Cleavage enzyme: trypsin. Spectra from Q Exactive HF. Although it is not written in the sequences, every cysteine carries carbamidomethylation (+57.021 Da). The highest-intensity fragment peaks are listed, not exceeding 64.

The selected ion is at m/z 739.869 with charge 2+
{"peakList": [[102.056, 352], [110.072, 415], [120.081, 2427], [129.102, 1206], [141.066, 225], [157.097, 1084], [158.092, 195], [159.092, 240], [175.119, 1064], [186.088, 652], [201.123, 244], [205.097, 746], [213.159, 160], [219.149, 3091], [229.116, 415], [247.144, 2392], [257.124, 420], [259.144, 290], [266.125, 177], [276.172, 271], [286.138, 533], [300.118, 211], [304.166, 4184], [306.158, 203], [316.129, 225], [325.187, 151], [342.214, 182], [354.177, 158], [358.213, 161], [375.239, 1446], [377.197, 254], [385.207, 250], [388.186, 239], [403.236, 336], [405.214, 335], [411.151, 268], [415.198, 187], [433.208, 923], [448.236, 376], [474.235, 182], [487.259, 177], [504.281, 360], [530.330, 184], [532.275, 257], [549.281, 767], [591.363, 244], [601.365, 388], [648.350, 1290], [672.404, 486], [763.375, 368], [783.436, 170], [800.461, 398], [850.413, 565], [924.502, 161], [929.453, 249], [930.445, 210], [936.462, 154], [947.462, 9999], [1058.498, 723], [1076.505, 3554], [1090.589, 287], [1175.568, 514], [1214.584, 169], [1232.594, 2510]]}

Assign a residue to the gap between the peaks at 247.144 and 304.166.
The observed gap, 57.022, agrees with the residue mass of glycine (G), 57.021.

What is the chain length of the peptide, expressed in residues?
Its length is 14 residues.

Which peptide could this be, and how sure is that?
VFGVEPSDVTAAMR (prob. 99%)

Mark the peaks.
175.12 [y1] | 306.16 [y2] | 377.20 [y3] | 448.24 [y4] | 549.28 [y5] | 648.35 [y6] | 763.38 [y7] | 850.41 [y8] | 947.46 [y9] | 474.24 [y9^2] | 1076.51 [y10] | 1175.57 [y11] | 1232.59 [y12] | 247.14 [b2] | 304.17 [b3] | 403.24 [b4] | 532.28 [b5] | 158.09 [y1-17] | 929.45 [y9-18] | 1058.50 [y10-18] | 1214.58 [y12-18] | 219.15 [a2] | 276.17 [a3] | 375.24 [a4] | 504.28 [a5] | 129.10 [int GV-28] | 157.10 [int GV] | 201.12 [int VT] | 205.10 [int FG] | 229.12 [int VE] | 286.14 [int GVE] | 300.12 [int PSD] | 433.21 [int FGVE] | 102.06 [imm E] | 120.08 [imm F]

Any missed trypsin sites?
None.

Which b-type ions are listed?
b2, b3, b4 and b5.

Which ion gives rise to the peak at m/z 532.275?
The signal at m/z 532.275 is annotated b5: the first 5 residues (VFGVE), charge 1+.